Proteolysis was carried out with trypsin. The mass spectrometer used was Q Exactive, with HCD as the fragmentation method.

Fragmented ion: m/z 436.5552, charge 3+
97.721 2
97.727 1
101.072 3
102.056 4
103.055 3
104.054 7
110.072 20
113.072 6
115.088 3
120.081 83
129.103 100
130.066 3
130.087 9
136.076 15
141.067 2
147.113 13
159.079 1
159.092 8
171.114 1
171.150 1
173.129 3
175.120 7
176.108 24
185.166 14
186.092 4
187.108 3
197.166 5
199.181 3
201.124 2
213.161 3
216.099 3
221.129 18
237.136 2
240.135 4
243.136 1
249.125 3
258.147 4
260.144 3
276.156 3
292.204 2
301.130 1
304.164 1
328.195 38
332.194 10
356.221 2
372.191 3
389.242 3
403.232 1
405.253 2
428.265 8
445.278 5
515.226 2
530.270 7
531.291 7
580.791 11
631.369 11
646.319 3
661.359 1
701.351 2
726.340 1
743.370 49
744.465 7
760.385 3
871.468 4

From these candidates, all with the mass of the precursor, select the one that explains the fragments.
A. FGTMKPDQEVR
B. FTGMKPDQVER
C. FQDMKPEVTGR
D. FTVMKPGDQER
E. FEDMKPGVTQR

Answer: B

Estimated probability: 99%
Ion assignments: y1 = 175.120 | y2 = 304.164 | y3 = 403.232 | y4 = 531.291 | y5 = 646.319 | y6 = 743.370 | y6++ = 372.191 | y7 = 871.468 | y9++ = 530.270 | y10++ = 580.791 | b2 = 249.125 | y6-NH3 = 726.340 | a2 = 221.129 | immonium Q = 101.072 | immonium E = 102.056 | immonium M = 104.054 | immonium F = 120.081